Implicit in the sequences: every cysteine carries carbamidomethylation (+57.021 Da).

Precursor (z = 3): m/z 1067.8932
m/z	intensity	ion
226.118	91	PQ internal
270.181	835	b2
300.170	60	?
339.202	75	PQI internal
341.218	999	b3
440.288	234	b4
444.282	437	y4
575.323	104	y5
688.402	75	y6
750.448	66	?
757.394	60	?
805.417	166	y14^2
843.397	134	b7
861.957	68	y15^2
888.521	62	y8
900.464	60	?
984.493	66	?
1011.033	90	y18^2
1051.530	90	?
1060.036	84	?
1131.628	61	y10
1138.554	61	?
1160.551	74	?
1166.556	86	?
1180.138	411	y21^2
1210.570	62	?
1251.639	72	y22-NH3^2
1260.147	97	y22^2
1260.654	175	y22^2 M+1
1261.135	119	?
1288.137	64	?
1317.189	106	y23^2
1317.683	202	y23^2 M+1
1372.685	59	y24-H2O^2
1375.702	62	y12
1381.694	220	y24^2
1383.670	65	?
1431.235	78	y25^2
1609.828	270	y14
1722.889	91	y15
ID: [+43.0058]-LLAVENCPQIAQVLPHEDKDSILMPTVK
Confidence: 90%
Alternatives: none close
Modified residues: carbamylation on the N-terminus
Bonds covered: 15 of 27
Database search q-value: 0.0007
Source protein: Phosphatase PP2A regulatory subunit A/Splicing factor 3B subunit 1-like HEAT repeat domain-containing protein (NEMVEDRAFT_v1g237453, A7SRI7)
Protein positions: 222-249
Organism: Nematostella vectensis
Precursor neutral mass: 3200.658 Da
Residues whose order the peaks leave open: L1-L2, P8-I10, A11-V13, P15-H16, E17-D18, K19-D20, S21-I22, P25-K28

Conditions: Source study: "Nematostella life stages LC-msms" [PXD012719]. Taxonomy: Nematostella vectensis. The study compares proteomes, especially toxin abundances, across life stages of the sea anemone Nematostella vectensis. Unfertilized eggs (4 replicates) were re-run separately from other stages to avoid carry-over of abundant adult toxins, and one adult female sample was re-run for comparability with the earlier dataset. The enzyme used for digestion was trypsin. Instrument: Q Exactive; fragmentation: HCD.